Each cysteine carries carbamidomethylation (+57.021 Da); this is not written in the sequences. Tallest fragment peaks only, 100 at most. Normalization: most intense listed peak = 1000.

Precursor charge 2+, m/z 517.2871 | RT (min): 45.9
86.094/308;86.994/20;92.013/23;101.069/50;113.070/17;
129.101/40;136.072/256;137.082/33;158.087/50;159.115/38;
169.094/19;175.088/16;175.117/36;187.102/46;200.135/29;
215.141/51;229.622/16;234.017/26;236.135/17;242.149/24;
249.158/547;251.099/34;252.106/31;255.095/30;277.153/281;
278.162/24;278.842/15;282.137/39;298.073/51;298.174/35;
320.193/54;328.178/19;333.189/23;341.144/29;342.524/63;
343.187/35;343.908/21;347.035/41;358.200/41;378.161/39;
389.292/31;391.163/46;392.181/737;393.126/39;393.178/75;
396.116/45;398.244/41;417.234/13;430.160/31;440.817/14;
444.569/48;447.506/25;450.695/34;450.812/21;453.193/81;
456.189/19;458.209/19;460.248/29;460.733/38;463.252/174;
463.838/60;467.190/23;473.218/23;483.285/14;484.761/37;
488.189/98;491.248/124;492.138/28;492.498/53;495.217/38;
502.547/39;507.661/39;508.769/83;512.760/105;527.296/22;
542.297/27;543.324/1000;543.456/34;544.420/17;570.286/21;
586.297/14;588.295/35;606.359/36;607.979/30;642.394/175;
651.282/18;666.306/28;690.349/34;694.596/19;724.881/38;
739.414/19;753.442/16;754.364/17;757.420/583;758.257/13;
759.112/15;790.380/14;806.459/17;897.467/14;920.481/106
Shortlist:
1. LYDVPLSAR - 99%
PTMs: none; Molecular formula: C47H76N12O14; Calculated monoisotopic mass: 1032.5604 Da; Intensity explained: 59%; Source protein: Monothiol glutaredoxin-S15 (L484_005131, W9QF66); Location: 100-108; Residues whose order the peaks leave open: S7-A8
Interpreted peaks:
- y(1), 175.117
- y(3), 333.189
- y(5), 543.324
- y(6), 642.394
- y(7), 757.420
- y(8), 920.481
- b(2), 277.153
- b(3), 392.181
- b(4), 491.248
- b(5), 588.295
- y(7)-H2O, 739.414
- b(5)-H2O, 570.286
- a(2), 249.158
- a(4), 463.252
- parent-NH3²⁺, 508.769
- internal-PLS, 298.174
- Imm-L/I, 86.094

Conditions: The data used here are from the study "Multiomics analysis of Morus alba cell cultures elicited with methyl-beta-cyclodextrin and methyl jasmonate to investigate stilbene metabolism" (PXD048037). The specimen is from Morus alba. Sample details: material: suspension culture cells; extract: total protein, phenol extraction, tryptic digest. Digested with trypsin. The fragmentation method was CID, and the measurements were made on 6550 iFunnel Q-TOF LC/MS.